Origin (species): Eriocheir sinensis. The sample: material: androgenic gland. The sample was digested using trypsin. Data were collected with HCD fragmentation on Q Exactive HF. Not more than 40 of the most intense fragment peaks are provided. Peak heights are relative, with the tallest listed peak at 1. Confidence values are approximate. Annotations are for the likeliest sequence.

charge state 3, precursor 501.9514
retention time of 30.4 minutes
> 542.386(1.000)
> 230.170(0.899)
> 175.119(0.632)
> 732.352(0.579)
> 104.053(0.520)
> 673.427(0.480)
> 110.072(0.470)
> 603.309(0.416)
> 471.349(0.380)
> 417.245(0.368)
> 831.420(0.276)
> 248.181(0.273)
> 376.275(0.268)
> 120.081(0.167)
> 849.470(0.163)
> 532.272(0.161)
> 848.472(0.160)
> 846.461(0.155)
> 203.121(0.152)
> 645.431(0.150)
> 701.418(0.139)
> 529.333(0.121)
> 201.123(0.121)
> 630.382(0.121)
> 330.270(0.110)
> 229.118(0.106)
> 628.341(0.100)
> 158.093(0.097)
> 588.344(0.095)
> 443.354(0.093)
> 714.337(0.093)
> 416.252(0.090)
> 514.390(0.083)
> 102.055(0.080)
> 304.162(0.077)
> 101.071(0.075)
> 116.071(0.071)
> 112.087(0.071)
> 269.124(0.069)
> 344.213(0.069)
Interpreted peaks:
immonium E 102.055
immonium M 104.053
immonium R-17 112.087
y1-17 158.093
y1 175.119
internal VE-28 201.123
internal VE 229.118
whole tag 230.170
y2 304.162
a1 330.270
y3 417.245
a2 443.354
b2 471.349
a3 514.390
y4 532.272
b3 542.386
y5 603.309
a4 645.431
b4 673.427
y6-18 714.337
y6 732.352
y7 831.420
Peptide: K[TMT6plex]LAMVEADLER
Assignment confidence: confident, 98%
Mods: a TMT 6/10/11-plex tag on K1
Formula: C62[13C]4H115N16[15N]O20S
Monoisotopic mass: 1502.8330 Da
Share of listed intensity explained: 71%
Bonds covered: 9 of 10
Source protein: Tropomyosin (A4URH3)
Position in protein: 168-178
Residues the ladder does not order: K1-L2